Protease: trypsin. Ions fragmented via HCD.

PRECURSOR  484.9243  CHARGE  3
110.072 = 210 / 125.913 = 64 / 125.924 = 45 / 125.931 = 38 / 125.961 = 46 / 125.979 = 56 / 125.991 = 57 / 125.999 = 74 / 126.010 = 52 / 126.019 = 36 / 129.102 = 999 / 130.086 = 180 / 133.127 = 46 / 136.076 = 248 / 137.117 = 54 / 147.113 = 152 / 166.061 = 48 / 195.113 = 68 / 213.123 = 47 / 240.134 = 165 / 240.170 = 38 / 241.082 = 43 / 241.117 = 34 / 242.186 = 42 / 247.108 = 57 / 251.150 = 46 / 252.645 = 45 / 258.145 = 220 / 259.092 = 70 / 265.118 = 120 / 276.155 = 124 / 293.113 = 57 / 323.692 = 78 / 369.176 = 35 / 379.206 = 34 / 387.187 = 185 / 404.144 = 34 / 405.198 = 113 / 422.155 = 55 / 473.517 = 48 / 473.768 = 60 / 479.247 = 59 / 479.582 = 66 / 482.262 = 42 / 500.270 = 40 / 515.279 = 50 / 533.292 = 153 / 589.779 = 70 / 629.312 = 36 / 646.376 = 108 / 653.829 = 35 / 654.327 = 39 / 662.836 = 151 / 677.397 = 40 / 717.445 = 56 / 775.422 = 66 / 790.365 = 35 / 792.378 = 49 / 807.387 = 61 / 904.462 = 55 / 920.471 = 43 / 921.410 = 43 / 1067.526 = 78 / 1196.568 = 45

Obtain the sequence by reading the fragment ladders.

The uncharged mass of the precursor at m/z 484.9243 (3+) is 1451.751 Da.

With water plus a proton (19.018) as the starting point, the y ladder from the C-terminus reads:
y1 147.113: +128.095 = K
y2 276.155: +129.042 = E
y3 405.198: +129.043 = E
y4 533.292: +128.094 = K
y5 646.376: +113.084 = L/I
y6 775.422: +129.046 = E
y7 904.462: +129.040 = E
y8 1067.526: +163.064 = Y
y9 1196.568: +129.042 = E
Remaining mass between the last y ion and MH+: 256.19 = a gap consistent with K + K

For the b series, read from the N-terminus and start from a proton (1.007):
b? 807.387: +806.380 = unidentified residues
b? 920.471: +113.084 = L/I

Partial sequence: [256.19]EYEELKEEK. Read L as L or I.

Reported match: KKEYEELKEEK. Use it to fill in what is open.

KK accounts for the 256.19 gap (calc. 256.190).
Its calculated mass is 1451.751 Da, and the precursor gives 1451.751.

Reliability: confident
Peak annotations: 147.113 [y1 +K], 276.155 [y2 +E], 405.198 [y3 +E], 533.292 [y4 +K], 646.376 [y5 +L], 323.692 [y5^2], 775.422 [y6 +E], 904.462 [y7 +E], 1067.526 [y8 +Y], 1196.568 [y9 +E], 662.836 [y10^2 +K], 129.102 [b2^2 +KK], 807.387 [b6], 920.471 [b7 +L], 653.829 [b10^2 +KEE], 130.086 [y1-NH3], 258.145 [y2-H2O], 387.187 [y3-H2O], 515.279 [y4-H2O], 379.206 [y6-H2O^2], 589.779 [y9-H2O^2], 654.327 [y10-NH3^2], 240.170 [b2-NH3], 790.365 [b6-NH3], 479.247 [precursor-NH3^3], 241.082 [internal EE-H2O], 242.186 [internal LK], 259.092 [internal EE], 265.118 [internal EY-CO], 293.113 [internal EY], 404.144 [internal EYE-H2O], 422.155 [internal EYE], 500.270 [internal EELK], 136.076 [imm Y], 479.582 [precursor-NH3^3 iso1]